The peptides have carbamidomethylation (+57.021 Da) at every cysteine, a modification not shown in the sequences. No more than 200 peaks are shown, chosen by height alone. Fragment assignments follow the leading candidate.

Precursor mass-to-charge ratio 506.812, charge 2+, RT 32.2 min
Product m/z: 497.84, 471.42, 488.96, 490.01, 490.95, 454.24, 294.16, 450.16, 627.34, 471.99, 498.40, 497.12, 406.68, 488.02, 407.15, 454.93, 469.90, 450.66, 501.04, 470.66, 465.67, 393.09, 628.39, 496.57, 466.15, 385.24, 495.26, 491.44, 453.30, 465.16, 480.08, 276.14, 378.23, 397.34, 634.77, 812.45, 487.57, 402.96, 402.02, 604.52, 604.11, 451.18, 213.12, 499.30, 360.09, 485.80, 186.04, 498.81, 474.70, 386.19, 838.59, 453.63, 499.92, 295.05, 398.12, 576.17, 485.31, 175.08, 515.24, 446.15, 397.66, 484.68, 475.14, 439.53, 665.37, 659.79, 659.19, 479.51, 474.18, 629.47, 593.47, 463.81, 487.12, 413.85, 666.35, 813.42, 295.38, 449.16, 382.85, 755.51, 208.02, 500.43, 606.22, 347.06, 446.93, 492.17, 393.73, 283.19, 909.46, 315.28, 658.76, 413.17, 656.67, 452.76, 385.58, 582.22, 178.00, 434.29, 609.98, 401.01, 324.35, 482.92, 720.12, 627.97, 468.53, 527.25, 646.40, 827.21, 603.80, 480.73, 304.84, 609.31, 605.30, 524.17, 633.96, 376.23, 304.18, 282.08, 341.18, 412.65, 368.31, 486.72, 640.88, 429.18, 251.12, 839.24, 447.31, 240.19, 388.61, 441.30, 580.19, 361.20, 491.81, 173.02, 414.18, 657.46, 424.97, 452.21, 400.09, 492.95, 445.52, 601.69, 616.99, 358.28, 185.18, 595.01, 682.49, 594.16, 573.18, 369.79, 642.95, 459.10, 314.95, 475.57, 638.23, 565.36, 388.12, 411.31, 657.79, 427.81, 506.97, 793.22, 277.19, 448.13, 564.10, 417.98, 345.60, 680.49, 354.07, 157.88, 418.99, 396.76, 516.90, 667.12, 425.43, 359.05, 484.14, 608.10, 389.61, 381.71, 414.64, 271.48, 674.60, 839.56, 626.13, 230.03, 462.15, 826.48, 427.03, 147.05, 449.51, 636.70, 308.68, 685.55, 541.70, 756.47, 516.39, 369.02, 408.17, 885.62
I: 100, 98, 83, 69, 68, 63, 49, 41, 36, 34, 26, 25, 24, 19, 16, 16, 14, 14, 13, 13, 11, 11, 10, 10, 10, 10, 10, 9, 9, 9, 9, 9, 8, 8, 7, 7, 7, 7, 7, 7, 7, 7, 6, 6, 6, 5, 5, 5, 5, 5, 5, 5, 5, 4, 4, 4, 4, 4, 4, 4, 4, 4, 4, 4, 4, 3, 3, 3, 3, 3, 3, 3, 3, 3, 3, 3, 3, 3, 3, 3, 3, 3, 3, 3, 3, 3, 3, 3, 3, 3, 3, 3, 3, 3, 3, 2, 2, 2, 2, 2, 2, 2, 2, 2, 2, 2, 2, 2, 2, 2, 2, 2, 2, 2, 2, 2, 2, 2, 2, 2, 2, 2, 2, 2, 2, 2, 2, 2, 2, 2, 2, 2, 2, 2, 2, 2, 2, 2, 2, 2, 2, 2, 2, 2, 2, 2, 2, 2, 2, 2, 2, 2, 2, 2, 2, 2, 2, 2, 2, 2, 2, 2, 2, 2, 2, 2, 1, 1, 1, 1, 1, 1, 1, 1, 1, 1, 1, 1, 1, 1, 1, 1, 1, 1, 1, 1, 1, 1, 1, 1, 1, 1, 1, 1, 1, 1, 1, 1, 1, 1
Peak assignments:
  175.08 y1 +R
  385.24 y3 +PI
  498.40 y4 +L
  627.34 y5 +E
  755.51 y6 +K
  378.23 y6^2
  812.45 y7 +G
  406.68 y7^2
  450.16 y8^2 +S
  515.24 b5
  838.59 b8 +LPI
  497.84 p-H2O^2
  516.39 b5 iso1
  756.47 y6 iso1
  813.42 y7 iso1
Rank 1: LSGKELPIR
Confidence: 99%
Not ruled out: none
Molecular formula: C45H81N13O13 | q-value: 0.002 | Protein match: ATP-citrate synthase alpha chain protein 1 (ACLA-1, Q9SGY2) | Position in protein: 22-30 | Taxon: Arabidopsis thaliana

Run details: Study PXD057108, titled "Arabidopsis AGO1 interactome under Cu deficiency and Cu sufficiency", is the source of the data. Species of origin: Arabidopsis thaliana. Sample details: strain: Col-0; material: seedlings; time: 12 days growth; extract: Strep-Tactin affinity purification of TST-AGO1 complexes. The proteins were cleaved with trypsin. Instrument: Orbitrap Fusion (fragmentation by CID). Fragment masses are of low resolution, good to about 0.5 m/z.